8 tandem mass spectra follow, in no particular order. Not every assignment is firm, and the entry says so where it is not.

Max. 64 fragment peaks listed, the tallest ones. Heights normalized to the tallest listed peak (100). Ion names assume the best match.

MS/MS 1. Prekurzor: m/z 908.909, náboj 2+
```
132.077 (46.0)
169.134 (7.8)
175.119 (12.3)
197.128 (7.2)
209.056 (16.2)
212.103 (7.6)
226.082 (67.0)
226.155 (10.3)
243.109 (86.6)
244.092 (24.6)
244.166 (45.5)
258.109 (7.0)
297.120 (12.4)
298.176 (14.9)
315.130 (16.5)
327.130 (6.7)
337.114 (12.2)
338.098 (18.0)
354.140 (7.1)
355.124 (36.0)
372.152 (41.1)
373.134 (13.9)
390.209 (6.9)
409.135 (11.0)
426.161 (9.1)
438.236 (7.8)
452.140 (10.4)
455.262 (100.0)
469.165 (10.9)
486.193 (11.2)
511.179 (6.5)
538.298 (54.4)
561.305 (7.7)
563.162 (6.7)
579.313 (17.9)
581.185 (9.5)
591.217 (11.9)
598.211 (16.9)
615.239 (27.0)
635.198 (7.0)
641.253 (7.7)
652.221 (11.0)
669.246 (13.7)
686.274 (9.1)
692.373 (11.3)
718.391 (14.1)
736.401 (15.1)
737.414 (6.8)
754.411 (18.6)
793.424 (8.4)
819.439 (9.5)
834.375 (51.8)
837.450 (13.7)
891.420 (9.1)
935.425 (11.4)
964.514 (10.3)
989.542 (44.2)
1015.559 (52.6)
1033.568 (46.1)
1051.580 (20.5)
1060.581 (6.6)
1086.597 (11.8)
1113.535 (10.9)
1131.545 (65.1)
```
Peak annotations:
455.262	y4
243.109	b2
226.082	b2-NH3
1131.545	y10
538.298	y5-H3PO4
834.375	y7
1033.568	y10-H3PO4
244.166	y2
372.152	b3
355.124	b3-NH3
615.239	b5
244.092	internal-EN
598.211	b5-NH3
315.130	internal-NEA
736.401	y7-H3PO4
298.176	internal-PVT
373.134	internal-ENE
669.246	b6-NH3
837.450	y8-H3PO4
297.120	internal-NEA-H2O
591.217	internal-PTT[+79.9663]PN
935.425	y8
486.193	b4
469.165	b4-NH3
1113.535	y10-H2O
226.155	y2-H2O
686.274	b6
169.134	internal-PV-CO
438.236	y4-NH3
212.103	internal-PN
197.128	internal-PV
354.140	b3-H2O
258.109	internal-QE
Leading candidate: NQENEAPVTPTT[+79.9663]PNPK, 90%; else NQENEAPVT[+79.9663]PTTPNPK, 5%
The peaks do not settle the modification site.
Modifications: phosphorylation on T12 | Precursor neutral mass: 1815.803 Da

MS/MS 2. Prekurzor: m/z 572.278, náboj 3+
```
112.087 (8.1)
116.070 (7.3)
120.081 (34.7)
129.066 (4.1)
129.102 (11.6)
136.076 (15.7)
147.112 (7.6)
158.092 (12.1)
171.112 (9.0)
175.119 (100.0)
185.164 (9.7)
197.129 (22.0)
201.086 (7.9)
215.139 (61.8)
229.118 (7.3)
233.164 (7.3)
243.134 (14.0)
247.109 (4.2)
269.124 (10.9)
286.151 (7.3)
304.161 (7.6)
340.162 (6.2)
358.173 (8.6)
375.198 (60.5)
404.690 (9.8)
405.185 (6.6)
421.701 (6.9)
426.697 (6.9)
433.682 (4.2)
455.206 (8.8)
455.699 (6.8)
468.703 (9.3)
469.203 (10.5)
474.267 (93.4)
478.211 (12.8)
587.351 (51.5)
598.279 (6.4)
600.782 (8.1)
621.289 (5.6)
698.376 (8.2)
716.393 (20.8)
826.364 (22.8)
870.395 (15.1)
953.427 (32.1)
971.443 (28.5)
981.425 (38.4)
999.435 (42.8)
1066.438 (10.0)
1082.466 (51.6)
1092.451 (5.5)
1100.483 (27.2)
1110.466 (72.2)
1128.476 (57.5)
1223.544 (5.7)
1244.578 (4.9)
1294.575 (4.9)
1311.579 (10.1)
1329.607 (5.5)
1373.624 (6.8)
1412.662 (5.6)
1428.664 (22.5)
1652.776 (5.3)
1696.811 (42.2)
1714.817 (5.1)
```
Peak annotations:
175.119	y1
474.267	y4
1110.466	b9-H2O
215.139	a2
375.198	y3
1128.476	b9
587.351	y5
999.435	b8
981.425	b8-H2O
120.081	Imm-F
971.443	a8
1100.483	a9
716.393	y6
243.134	b2
158.092	y1-NH3
171.112	internal-VA
358.173	y3-NH3
112.087	Imm-R-NH3
201.086	internal-AE
304.161	y2
229.118	internal-VE
286.151	y2-H2O
1373.624	y11
1223.544	b10-H2O
1714.817	precursor
1244.578	y10
433.682	y7-NH3++
Leading candidate: ELVEFLTEEIVAER plus a calcium ion in place of two protons (+37.947 Da), site not determined, 90%
Precursor neutral mass: 1713.812 Da

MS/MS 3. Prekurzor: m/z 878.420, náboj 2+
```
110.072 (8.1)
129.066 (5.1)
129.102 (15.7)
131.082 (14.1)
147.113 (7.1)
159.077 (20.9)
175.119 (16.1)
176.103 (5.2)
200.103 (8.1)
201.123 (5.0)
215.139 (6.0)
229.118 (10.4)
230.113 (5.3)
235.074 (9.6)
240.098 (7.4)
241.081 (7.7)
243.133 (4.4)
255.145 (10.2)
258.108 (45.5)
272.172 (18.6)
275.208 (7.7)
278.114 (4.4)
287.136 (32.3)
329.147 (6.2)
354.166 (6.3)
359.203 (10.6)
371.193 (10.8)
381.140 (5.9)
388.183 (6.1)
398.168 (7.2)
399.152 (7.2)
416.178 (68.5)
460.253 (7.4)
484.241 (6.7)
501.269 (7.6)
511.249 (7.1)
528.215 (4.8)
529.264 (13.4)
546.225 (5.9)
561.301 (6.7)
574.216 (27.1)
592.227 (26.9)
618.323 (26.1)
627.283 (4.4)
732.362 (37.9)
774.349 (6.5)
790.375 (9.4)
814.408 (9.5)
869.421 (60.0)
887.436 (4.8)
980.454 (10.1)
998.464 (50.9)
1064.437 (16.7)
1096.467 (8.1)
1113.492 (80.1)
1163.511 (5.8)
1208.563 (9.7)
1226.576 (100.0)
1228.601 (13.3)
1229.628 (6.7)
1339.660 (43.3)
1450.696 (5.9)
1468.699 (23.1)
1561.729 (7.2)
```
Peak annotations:
1226.576	y11
1113.492	y10
416.178	b4
869.421	y8
998.464	y9
258.108	internal-QE
1339.660	y12
732.362	y7
287.136	b3
618.323	y6
1468.699	y13
159.077	b2
272.172	y2
175.119	y1
131.082	a2
529.264	b5
371.193	internal-QEI
359.203	y3
229.118	internal-LD
255.145	y2-NH3
980.454	y9-H2O
1208.563	y11-H2O
790.375	y14-NH3++
110.072	Imm-H
1096.467	y10-NH3
200.103	internal-AQ
501.269	a5
240.098	internal-QE-H2O
460.253	y4
398.168	b4-H2O
399.152	b4-NH3
511.249	b5-H2O
561.301	y5
329.147	internal-AQE
388.183	a4
215.139	internal-EI-CO
1450.696	y13-H2O
230.113	internal-QE-CO
201.123	internal-LD-CO
243.133	internal-EI
Leading candidate: SAQEILDEHNGTTSPR as its M+1 isotope, 99%
Modifications: none | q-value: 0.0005 | Precursor neutral mass: 1754.825 Da (M+1 peak)

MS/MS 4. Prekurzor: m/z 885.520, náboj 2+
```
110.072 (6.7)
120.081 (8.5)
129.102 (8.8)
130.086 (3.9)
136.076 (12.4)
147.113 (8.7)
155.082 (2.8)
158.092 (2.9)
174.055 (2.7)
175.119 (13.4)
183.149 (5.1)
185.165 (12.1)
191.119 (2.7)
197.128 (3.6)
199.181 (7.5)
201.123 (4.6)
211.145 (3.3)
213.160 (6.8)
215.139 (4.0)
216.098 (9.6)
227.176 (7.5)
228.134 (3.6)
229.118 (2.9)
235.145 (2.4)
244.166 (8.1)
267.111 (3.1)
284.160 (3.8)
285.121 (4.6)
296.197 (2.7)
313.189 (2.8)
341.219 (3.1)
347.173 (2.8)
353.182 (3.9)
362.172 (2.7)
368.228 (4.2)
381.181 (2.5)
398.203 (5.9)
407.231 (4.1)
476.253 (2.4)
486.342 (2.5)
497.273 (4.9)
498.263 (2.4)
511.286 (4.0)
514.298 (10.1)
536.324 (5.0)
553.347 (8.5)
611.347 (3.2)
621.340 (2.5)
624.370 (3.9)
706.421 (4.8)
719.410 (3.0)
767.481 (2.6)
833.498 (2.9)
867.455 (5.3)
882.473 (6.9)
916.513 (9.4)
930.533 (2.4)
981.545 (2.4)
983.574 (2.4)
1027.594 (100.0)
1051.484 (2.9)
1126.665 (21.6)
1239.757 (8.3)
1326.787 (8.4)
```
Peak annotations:
1027.594	y9
1126.665	y10
175.119	y1
136.076	Imm-Y
185.165	internal-LV-CO
514.298	y9++
216.098	internal-NT
553.347	y5
1326.787	y12
1239.757	y11
227.176	b2
199.181	a2
213.160	internal-LV
183.149	internal-LP-CO
536.324	y5-NH3
201.123	internal-SL
368.228	y3-NH3
511.286	b5-H2O
215.139	internal-TL
624.370	b6-H2O
228.134	internal-LN
197.128	internal-VP
211.145	internal-LP
341.219	b3
158.092	y1-NH3
362.172	internal-PYT
767.481	y7
930.533	y8
Leading candidate: LLNTSLVPYTLPAPIR as its M+2 isotope, 90%
Modifications: none | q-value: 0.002 | Precursor neutral mass: 1769.025 Da (M+2 peak)

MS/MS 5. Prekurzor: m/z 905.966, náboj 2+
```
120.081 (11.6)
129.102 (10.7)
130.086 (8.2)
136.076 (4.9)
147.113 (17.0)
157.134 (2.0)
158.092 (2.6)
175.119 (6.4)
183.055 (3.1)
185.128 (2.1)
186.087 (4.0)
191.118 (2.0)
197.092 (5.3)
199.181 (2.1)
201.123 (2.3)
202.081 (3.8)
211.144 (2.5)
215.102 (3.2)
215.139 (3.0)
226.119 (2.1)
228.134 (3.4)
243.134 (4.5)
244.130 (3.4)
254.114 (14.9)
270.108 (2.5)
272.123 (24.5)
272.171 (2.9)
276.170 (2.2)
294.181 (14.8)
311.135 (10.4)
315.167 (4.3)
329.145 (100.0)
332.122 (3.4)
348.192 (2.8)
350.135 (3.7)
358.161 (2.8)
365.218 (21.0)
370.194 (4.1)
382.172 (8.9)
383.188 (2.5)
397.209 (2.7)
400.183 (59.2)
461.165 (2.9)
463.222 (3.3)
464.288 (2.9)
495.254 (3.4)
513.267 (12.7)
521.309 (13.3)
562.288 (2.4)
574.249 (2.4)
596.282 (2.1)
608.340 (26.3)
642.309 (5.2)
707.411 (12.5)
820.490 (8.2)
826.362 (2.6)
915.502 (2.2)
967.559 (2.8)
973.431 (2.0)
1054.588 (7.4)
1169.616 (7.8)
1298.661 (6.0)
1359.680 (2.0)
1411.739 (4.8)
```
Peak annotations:
329.145	b4
400.183	b5
608.340	y6
272.123	b3
365.218	y3
147.113	y1
254.114	b3-H2O
294.181	y2
521.309	y5
513.267	b6
707.411	y7
120.081	Imm-F
129.102	y1-H2O
311.135	b4-H2O
382.172	b5-H2O
820.490	y8
130.086	y1-NH3
1169.616	y11
1054.588	y10
1298.661	y12
197.092	b2-H2O
642.309	b7
1411.739	y13
243.134	internal-LE
315.167	internal-SGVA
186.087	internal-GGA
202.081	internal-SGG
350.135	internal-DSF
495.254	b6-H2O
332.122	internal-DSF-H2O
244.130	a3
228.134	internal-GVA
463.222	internal-DSFL
215.102	b2
215.139	internal-LE-CO
464.288	y4
967.559	y9
358.161	internal-LED
348.192	y3-NH3
826.362	b9-H2O
276.170	y2-H2O
185.128	internal-AL
973.431	b10-H2O
157.134	internal-AL-CO
Leading candidate: [+27.9949]-VSGGALEDSFLVSGVAFK, 85%; else something else, 15%
Modifications: formylation on the N-terminus | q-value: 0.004 | Precursor neutral mass: 1809.917 Da

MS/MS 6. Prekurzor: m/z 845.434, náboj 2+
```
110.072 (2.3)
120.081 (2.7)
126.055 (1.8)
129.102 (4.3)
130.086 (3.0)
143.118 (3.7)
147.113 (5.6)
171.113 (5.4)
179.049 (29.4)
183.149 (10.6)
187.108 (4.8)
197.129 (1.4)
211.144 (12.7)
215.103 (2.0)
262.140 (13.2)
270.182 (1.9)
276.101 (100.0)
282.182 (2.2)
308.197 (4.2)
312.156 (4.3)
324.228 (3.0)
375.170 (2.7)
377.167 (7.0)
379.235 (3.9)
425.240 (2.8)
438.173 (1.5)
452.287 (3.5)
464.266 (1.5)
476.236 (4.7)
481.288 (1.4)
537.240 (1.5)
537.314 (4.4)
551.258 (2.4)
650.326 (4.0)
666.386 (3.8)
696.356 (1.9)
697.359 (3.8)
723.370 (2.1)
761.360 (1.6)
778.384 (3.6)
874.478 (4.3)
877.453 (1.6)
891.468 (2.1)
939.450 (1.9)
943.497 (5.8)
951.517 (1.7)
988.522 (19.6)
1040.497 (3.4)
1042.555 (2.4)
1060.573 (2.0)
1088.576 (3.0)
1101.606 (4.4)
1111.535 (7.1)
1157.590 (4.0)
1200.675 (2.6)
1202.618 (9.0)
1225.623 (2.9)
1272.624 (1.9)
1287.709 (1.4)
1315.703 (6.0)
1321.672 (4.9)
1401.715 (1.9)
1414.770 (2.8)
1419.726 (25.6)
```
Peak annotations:
276.101	y2
179.049	y1
211.144	internal-PL
183.149	internal-PL-CO
1202.618	b11
1315.703	b12
187.108	a2
312.156	b3
666.386	b6
452.287	internal-PLIQ
324.228	internal-PLI
1088.576	b10
1414.770	b13
425.240	b4
375.170	y3
110.072	Imm-H
215.103	b2
1060.573	a10
951.517	b9
464.266	internal-HNIV
438.173	internal-DAHN
1287.709	a12
197.129	internal-VP
Leading candidate: DVPLIQVDAHNIVPC[+57.0215], 99%
Modifications: carbamidomethylation on C15 | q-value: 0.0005 | Precursor neutral mass: 1688.853 Da

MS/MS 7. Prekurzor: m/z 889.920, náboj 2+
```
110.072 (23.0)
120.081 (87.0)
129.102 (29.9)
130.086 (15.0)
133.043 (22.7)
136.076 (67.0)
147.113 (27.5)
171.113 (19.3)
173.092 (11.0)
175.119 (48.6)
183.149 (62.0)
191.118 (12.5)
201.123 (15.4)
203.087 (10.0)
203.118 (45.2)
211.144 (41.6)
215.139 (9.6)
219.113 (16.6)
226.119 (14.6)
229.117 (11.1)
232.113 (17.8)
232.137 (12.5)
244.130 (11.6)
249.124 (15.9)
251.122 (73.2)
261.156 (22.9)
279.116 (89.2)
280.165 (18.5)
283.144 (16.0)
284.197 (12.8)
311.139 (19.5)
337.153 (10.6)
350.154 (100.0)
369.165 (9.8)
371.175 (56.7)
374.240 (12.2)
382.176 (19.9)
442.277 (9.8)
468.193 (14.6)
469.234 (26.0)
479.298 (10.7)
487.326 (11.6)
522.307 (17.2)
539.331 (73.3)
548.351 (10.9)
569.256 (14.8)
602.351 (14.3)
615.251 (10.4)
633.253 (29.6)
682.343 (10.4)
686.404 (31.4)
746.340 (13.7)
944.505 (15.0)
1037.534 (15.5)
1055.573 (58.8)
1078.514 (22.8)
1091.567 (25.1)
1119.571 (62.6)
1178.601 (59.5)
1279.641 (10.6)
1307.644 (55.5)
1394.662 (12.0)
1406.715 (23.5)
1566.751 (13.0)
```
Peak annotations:
350.154	b3
279.116	b2
120.081	Imm-F
251.122	a2
136.076	Imm-Y
1119.571	y10
1055.573	y10-CH4SO
129.102	y1-H2O
633.253	internal-PSSM[+15.9949]VD
147.113	y1
261.156	y2
382.176	internal-AFY
130.086	y1-NH3
602.351	y5
374.240	y3
487.326	y4
244.130	y2-NH3
Leading candidate: FMAFYPSSM[+15.9949]VDILNK, 45%; else FMAFYPSSM[+15.9949]VDLLNK, 45%
The I/L forms fit the peaks equally well.
Precursor neutral mass: 1777.825 Da

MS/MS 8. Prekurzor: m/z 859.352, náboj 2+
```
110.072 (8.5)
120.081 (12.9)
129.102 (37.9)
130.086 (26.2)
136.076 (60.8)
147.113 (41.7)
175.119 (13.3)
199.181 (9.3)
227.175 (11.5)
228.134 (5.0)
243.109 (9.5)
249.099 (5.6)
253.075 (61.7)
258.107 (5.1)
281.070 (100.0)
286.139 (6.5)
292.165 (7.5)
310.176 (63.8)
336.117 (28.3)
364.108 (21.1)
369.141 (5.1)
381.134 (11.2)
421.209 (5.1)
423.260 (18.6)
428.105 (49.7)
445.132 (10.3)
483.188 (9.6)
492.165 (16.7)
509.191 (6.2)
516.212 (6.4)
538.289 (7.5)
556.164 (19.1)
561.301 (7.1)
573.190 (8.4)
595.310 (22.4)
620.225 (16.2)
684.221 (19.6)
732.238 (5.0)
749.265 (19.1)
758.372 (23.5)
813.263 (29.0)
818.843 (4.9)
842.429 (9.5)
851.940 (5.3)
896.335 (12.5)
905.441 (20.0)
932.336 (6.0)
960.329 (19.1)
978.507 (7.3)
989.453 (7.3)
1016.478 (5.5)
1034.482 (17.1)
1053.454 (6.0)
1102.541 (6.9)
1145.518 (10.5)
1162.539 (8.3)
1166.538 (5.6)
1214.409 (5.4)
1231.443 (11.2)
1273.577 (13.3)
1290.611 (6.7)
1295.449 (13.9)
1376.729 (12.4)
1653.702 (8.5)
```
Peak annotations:
281.070	b2
310.176	y2
253.075	a2
136.076	Imm-Y
428.105	b3
147.113	y1
129.102	y1-H2O
813.263	b6
336.117	internal-YGD
130.086	y1-NH3
758.372	y6
595.310	y5
364.108	b3-CH4SO
905.441	y7
684.221	b5
749.265	b6-CH4SO
960.329	b7
556.164	b4
423.260	y3
1034.482	y8
492.165	b4-CH4SO
620.225	b5-CH4SO
1295.449	b10
1273.577	y10-NH3
120.081	Imm-F
896.335	b7-CH4SO
1231.443	b10-CH4SO
1145.518	y9-NH3
483.188	internal-FYGD
110.072	Imm-H
1162.539	y9
538.289	y4
292.165	y2-H2O
1290.611	y10
286.139	internal-GDI
932.336	a7
1016.478	y8-H2O
258.107	internal-QE
Leading candidate: C[+39.9949]HM[+15.9949]QQEFYGDIYK, 75%; else something else, 25%
Precursor neutral mass: 1716.689 Da

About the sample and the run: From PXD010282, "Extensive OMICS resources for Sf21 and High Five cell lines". Species listed for the study: Spodoptera frugiperda and Trichoplusia ni. Protease for the digest: trypsin. The software merged each recognised isotope cluster into one peak at charge 1.